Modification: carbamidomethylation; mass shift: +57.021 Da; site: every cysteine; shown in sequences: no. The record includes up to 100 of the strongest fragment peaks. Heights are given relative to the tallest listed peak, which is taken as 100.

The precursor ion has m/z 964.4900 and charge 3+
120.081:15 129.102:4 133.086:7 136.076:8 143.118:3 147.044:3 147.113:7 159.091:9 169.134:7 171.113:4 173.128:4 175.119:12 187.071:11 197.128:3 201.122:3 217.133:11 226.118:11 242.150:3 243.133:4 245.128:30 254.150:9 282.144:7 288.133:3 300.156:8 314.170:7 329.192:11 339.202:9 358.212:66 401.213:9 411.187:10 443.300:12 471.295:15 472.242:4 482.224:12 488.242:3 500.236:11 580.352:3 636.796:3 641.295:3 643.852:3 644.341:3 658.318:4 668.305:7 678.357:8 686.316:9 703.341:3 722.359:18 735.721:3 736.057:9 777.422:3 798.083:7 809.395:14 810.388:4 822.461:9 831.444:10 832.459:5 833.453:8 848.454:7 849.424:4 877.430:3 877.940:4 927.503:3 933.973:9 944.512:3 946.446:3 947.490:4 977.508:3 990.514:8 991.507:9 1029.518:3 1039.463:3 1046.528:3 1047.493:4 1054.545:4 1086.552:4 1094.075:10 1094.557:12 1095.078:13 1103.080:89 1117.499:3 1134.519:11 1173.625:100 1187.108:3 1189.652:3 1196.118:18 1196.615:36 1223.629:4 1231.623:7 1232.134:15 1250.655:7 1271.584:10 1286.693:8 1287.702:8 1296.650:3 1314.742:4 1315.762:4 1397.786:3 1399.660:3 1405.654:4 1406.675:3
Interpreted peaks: Imm-W at 159.09, y1 at 175.12, b2 at 187.07, b3-H2O at 282.14, b3 at 300.16, int. LEA at 314.17, int. PQL at 339.20, y3 at 401.21, b4-H2O at 411.19, a5 at 472.24, b5-H2O at 482.22, y4 at 488.24, b5 at 500.24, a6 at 658.32, b6-H2O at 668.31, b6 at 686.32, y6 at 722.36, y7 at 809.40, y15(2+) at 877.43, y16(2+) at 933.97, y8 at 946.45, y17(2+) at 990.51, y9 at 1047.49, y18(2+) at 1054.55, y19-H2O(2+) at 1094.08, y19-NH3(2+) at 1094.56, y19(2+) at 1103.08, y10-NH3 at 1117.50, y10 at 1134.52, y20-H2O(2+) at 1187.11, y20(2+) at 1196.12, y20(2+) iso1 at 1196.62, y21(2+) at 1231.62, y21(2+) iso1 at 1232.13, y11 at 1271.58, y12 at 1399.66
Peptide candidates:
  EGLEAWPQLLQLLQHSTHSPHSPER with an M+1 precursor: 90%
PTMs: none
Formula: C128H196N38O39
Bond coverage: 19 of 24
Protein: Importin-4 (IPO4, Q8TEX9)
Protein's organism: Homo sapiens
Measured neutral mass: 2890.448 Da (M+1 peak)

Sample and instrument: Species sampled: Homo sapiens. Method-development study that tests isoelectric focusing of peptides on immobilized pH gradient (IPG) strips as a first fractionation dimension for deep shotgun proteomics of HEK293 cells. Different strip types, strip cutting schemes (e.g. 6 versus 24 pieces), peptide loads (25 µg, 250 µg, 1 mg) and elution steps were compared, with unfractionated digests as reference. Proteins were proteolysed with trypsin. Fragmentation | HCD.